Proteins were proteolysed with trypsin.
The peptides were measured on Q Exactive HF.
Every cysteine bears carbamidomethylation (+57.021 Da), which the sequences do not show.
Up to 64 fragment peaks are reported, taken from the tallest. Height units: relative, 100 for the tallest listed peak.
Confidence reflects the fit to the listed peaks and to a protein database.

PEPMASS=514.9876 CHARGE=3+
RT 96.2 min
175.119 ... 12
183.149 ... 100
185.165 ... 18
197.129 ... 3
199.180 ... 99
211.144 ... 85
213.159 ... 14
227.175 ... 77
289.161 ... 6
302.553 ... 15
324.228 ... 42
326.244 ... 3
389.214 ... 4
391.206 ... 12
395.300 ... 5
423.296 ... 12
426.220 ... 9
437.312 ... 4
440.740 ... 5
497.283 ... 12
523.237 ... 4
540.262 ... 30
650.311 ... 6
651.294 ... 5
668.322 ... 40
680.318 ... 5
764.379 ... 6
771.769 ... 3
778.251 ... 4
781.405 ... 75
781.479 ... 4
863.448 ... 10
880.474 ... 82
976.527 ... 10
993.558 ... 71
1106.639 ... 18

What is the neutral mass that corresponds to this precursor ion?
Result 1541.941 Da; calc: (m/z − 1.00728) × 3.

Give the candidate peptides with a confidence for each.
LLIPIIVLQNHNR
Posterior probability: 0.99

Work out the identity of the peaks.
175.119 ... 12 [y1]
183.149 ... 100 [internal IP-CO]
185.165 ... 18 [internal IV-CO]
197.129 ... 3 [unassigned]
199.180 ... 99 [a2]
211.144 ... 85 [internal IP]
213.159 ... 14 [internal IV]
227.175 ... 77 [b2]
289.161 ... 6 [y2]
302.553 ... 15 [unassigned]
324.228 ... 42 [internal LIP]
326.244 ... 3 [internal IIV]
389.214 ... 4 [unassigned]
391.206 ... 12 [y6++]
395.300 ... 5 [unassigned]
423.296 ... 12 [internal PIIV]
426.220 ... 9 [y3]
437.312 ... 4 [b4]
440.740 ... 5 [y7++]
497.283 ... 12 [y8++]
523.237 ... 4 [y4-NH3]
540.262 ... 30 [y4]
650.311 ... 6 [unassigned]
651.294 ... 5 [y5-NH3]
668.322 ... 40 [y5]
680.318 ... 5 [unassigned]
764.379 ... 6 [y6-NH3]
771.769 ... 3 [unassigned]
778.251 ... 4 [unassigned]
781.405 ... 75 [y6]
781.479 ... 4 [unassigned]
863.448 ... 10 [y7-NH3]
880.474 ... 82 [y7]
976.527 ... 10 [y8-NH3]
993.558 ... 71 [y8]
1106.639 ... 18 [y9]

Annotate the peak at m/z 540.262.
m/z: 540.262 | Ion: y4 | Description: the last 4 residues (NHNR), charge 1+

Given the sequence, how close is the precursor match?
The error is +0.3 ppm, given a calculated m/z of 514.9875.

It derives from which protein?
DUF7906 domain-containing protein (KK1_004152, A0A151SSR7), residues 347 to 359.